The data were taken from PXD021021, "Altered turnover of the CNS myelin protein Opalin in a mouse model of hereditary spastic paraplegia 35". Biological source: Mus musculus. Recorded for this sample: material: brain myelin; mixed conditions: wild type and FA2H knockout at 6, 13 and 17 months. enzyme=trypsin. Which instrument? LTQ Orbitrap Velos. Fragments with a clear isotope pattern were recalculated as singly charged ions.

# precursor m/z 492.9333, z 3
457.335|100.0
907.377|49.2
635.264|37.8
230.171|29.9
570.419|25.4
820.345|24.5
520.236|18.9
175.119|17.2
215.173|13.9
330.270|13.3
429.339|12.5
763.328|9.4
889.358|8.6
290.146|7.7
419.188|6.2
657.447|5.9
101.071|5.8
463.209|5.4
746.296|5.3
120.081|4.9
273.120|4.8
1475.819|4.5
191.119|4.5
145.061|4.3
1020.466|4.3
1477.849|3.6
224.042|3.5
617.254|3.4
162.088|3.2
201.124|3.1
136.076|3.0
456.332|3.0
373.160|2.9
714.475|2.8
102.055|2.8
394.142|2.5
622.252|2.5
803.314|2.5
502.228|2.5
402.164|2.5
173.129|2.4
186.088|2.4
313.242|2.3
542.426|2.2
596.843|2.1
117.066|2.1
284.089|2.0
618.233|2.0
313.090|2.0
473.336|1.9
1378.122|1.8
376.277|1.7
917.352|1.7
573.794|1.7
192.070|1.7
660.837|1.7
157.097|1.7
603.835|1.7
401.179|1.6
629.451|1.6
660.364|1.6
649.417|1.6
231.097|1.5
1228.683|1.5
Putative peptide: K(+229.16)VLSGQDTEDR
Match probability: 95%
Modifications: a TMT 6/10/11-plex tag on K1
Molecular formula: C58[13C]4H106N17[15N]O23
Theoretical neutral mass: 1475.7783 Da
Precursor mass error: -0.1 ppm
Precursor neutral mass: 1475.778 Da
Interpreted peaks:
101.071 → imm. Q
102.055 → imm. E
117.066 → int SG-CO
145.061 → int SG
173.129 → int LS-CO
175.119 → y1
186.088 → int GQ
201.124 → int LS
230.171 → tag ion
231.097 → int TE
273.120 → y2-NH3
290.146 → y2
330.270 → a1
373.160 → y6-H2O^2+
401.179 → y3-H2O
402.164 → y3-NH3
419.188 → y3
429.339 → a2
457.335 → b2
502.228 → y4-H2O
520.236 → y4
542.426 → a3
570.419 → b3
617.254 → y5-H2O
618.233 → y5-NH3
635.264 → y5
657.447 → b4
714.475 → b5
746.296 → y6-NH3
763.328 → y6
803.314 → y7-NH3
820.345 → y7
907.377 → y8
1020.466 → y9